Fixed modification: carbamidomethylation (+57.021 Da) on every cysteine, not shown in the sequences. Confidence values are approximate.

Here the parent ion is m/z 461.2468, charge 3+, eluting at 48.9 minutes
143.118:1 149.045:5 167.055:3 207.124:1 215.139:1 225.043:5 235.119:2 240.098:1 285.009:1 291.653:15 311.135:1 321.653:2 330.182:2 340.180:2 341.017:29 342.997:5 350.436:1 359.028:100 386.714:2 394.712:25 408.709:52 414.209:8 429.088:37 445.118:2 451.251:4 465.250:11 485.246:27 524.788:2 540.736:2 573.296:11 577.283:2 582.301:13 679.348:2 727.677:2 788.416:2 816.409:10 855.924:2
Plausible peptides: {"RQEAPPHIFSIS": "fairly high, 95%"}
PTMs: none; Chemical formula: C62H96N18O18; Error: +2.6 ppm; Share of listed intensity explained: 38%; Backbone bonds with an ion: 6 of 11; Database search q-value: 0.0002; Precursor neutral mass: 1380.719 Da; Cleavage: one end was not made by the enzyme; Stretches of unproven order: R1-E3, F9-S12
Peak assignments:
414.209 b3 +RQE
485.246 b4 +A
582.301 b5 +P
291.653 b5^2
679.348 b6 +P
340.180 b6^2
816.409 b7 +H
408.709 b7^2
465.250 b8^2 +I
573.296 b10-H2O^2
788.416 a7

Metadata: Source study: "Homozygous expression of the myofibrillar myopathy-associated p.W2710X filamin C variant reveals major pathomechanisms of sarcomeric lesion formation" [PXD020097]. The sample originates from Mus musculus. The sample: material: soleus muscle fiber sarcoplasm, laser-microdissected; extract: tryptic digest. Proteins were proteolysed with trypsin. Source instrument: Q Exactive.